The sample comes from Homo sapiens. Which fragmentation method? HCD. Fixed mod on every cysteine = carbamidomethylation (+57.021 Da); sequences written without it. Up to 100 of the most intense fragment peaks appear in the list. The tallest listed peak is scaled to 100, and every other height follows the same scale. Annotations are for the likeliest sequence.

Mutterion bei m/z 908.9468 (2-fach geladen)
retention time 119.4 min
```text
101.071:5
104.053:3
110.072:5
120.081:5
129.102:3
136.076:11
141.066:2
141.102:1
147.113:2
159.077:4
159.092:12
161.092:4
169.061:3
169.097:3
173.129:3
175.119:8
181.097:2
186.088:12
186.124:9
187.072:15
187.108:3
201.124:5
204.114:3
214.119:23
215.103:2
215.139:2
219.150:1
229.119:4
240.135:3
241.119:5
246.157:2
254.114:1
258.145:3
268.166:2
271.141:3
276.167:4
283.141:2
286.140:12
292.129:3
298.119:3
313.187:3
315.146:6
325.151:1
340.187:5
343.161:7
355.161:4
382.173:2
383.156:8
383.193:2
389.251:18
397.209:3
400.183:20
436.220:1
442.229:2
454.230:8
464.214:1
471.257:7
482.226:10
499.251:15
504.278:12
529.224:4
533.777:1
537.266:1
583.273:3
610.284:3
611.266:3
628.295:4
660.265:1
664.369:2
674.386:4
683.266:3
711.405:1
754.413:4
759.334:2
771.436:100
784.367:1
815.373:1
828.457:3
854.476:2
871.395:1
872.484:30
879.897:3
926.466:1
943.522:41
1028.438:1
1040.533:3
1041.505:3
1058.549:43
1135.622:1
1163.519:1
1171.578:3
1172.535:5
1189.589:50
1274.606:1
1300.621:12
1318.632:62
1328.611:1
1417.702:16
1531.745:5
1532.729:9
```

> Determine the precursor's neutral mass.
It is 1815.879 Da, since (m/z − 1.00728) × 2 gives that value.

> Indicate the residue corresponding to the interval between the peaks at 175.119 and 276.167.
The two peaks differ by 101.048; this matches threonine (T), residue mass 101.048.

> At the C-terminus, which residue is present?
That is arginine (R).

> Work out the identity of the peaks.
771.436 [y7]; 1318.632 [y12]; 1189.589 [y11]; 1058.549 [y10]; 943.522 [y9]; 872.484 [y8]; 214.119 [internal-VN]; 400.183 [b4]; 389.251 [y3]; 1417.702 [y13]; 499.251 [b5]; 187.072 [b2]; 1300.621 [y12-H2O]; 504.278 [y4]; 286.140 [b3]; 482.226 [b5-NH3]; 186.124 [internal-VN-CO]; 383.156 [b4-NH3]; 175.119 [y1]; 343.161 [internal-Q(deam)VN]; 471.257 [a5]; 1531.745 [y14]; 201.124 [internal-Q(deam)V-CO]; 159.077 [a2]; 628.295 [b6]; 674.386 [y6]; 229.119 [internal-Q(deam)V]; 754.413 [y7-NH3]; 276.167 [y2]; 611.266 [b6-NH3]; 104.053 [immonium M]; 313.187 [internal-VNV]; 1040.533 [y10-H2O]; 258.145 [a3]; 169.061 [b2-H2O]; 610.284 [b6-H2O]; 1171.578 [y11-H2O]; 442.229 [internal-Q(deam)VNV]; 759.334 [b7]; 268.166 [internal-PGI]; 382.173 [b4-H2O]; 383.193 [internal-PGID]; 215.139 [internal-LT]; 854.476 [y8-H2O]; 1028.438 [b10-H2O]

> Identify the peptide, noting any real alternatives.
GQ(deam)VNVEMDATPGIDLTR
Match probability: 99%
Alternatives: none